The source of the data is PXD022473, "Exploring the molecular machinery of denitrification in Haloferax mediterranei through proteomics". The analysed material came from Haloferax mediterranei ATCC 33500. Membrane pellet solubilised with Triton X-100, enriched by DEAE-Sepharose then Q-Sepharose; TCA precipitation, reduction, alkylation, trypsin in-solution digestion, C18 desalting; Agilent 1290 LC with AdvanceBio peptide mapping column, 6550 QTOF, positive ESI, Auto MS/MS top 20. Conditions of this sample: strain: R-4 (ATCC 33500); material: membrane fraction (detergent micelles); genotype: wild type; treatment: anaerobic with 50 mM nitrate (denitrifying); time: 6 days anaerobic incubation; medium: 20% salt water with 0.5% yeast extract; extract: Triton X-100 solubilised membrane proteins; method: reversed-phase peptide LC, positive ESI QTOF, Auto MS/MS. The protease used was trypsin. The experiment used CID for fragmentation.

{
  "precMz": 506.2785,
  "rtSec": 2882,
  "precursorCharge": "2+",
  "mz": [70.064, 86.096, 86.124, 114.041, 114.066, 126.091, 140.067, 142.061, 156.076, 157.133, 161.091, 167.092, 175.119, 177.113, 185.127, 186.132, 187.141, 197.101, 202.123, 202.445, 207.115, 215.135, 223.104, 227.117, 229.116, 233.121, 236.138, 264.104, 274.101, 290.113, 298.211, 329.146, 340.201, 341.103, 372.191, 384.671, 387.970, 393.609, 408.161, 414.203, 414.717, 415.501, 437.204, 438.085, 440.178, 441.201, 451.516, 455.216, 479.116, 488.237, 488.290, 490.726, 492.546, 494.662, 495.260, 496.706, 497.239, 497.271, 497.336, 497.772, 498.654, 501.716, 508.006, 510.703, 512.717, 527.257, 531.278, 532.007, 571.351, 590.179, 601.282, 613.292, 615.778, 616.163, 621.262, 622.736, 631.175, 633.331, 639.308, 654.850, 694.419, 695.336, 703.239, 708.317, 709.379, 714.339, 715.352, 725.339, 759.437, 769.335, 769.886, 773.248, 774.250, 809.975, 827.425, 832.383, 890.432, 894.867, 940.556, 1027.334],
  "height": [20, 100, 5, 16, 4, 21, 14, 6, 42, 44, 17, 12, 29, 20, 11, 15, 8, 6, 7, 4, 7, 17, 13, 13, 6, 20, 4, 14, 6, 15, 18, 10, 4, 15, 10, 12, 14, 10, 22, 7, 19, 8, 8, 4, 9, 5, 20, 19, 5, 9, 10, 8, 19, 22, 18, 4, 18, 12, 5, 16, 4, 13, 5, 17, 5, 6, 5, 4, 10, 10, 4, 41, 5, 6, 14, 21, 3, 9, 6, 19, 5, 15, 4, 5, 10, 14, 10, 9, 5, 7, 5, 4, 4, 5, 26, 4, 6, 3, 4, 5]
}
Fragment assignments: 86.10 immonium L/I, 156.08 y1, 157.13 a2, 185.13 b2, 227.12 y2, 274.10 int SAD, 298.21 b3, 340.20 y3, 497.27 precursor-H2O²⁺, 613.29 y6, 714.34 y7, 827.43 y8
Assignment: ALITSADLAH
Estimated confidence: confident
Modifications: none | Elemental formula: C44H74N12O15 | Calculated monoisotopic mass: 1010.5397 Da | Mass error: +2.8 ppm | Bond coverage: 6 of 9 | Protein match: Dihydrolipoyl dehydrogenase (pdhD, I3R8Q9) | Species: Haloferax mediterranei | Residues whose order the peaks leave open: A1-L2, S5-D7